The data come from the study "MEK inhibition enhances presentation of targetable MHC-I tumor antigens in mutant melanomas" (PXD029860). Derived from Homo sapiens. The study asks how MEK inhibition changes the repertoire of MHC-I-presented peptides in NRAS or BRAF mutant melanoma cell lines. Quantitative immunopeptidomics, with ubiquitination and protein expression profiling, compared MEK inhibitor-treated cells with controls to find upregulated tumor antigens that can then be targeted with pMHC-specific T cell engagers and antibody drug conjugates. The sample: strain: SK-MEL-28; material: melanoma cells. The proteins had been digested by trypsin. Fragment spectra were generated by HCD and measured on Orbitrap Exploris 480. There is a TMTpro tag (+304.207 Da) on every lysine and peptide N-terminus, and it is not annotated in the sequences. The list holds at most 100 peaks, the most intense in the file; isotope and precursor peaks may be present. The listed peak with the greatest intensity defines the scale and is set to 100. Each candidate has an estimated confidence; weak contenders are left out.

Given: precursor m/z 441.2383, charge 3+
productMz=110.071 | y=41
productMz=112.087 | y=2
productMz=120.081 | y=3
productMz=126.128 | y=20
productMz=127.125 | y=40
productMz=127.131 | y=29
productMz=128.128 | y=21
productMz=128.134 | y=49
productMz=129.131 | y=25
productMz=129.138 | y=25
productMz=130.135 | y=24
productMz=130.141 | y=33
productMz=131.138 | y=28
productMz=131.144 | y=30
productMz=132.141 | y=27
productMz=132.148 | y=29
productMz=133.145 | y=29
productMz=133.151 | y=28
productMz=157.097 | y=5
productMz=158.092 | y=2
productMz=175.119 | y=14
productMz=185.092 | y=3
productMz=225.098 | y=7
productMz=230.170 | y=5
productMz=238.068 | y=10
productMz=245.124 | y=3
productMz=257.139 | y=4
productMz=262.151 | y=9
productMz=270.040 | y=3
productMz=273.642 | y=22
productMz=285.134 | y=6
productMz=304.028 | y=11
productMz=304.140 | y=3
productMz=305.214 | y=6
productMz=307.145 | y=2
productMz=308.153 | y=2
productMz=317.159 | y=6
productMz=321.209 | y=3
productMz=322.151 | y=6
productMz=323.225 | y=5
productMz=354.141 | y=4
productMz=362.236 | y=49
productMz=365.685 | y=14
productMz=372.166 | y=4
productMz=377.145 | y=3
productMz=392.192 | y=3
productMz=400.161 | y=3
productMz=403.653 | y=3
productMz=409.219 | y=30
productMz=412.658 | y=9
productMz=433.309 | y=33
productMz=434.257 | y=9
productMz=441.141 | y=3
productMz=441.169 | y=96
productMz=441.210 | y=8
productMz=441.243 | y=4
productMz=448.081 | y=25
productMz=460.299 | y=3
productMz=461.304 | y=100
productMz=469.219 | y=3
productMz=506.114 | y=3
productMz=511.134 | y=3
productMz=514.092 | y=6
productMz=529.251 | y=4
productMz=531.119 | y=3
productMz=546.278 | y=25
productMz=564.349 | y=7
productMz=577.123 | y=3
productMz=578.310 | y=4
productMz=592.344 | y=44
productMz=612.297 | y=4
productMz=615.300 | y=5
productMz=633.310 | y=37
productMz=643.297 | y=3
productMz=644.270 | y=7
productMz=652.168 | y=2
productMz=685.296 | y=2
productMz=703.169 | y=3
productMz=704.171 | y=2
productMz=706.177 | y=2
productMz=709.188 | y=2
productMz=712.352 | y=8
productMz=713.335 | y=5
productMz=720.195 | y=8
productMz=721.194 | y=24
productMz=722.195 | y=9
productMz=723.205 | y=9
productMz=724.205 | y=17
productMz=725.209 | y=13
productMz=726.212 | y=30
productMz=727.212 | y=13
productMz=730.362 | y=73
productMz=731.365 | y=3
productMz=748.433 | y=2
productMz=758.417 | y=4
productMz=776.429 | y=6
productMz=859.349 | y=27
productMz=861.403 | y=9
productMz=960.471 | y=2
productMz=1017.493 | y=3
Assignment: GVMPSHFSR
Reliability: almost certain
Formula: C52[13C]7H93N15[15N]2O15S
Calculated monoisotopic mass: 1320.6933 Da
Explained intensity: 72%
Backbone bonds with an ion: 8 of 8
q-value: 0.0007
Protein match: Small ribosomal subunit protein eS19 (RPS19, P39019)
Location: 86-94
Protein's organism: Homo sapiens
Termini: one end was not made by the enzyme
Residues whose order the peaks leave open: none
Peak labels: imm H (110.071), imm R-NH3 (112.087), imm F (120.081), reporter (126.128), reporter (127.125), reporter (127.131), reporter (128.128), reporter (128.134), reporter (129.131), reporter (129.138), reporter (130.135), reporter (130.141), reporter (131.138), reporter (131.144), reporter (132.141), reporter (132.148), reporter (133.145), reporter (133.151), int. PS-CO (157.097), y1-NH3 (158.092), y1 (175.119), int. PS (185.092), int. SH (225.098), y2-NH3 (245.124), int. HF-CO (257.139), y2 (262.151), y4^2+ (273.642), int. HF (285.134), int. PSH-H2O (304.140), intact tag (305.214), y5-H2O^2+ (308.153), y5^2+ (317.159), int. PSH (322.151), b1 (362.236), y6^2+ (365.685), int. SHF (372.166), y3-NH3 (392.192), y3 (409.219), a2 (433.309), b2 (461.304), int. PSHF (469.219), y4-NH3 (529.251), y4 (546.278), a3 (564.349), b3 (592.344), y5-H2O (615.300), y5 (633.310), y6-H2O (712.352), y6-NH3 (713.335), y6 (730.362), y6 isotope (731.365), a5 (748.433), b5-H2O (758.417), b5 (776.429), y7 (861.403), y8 (960.471)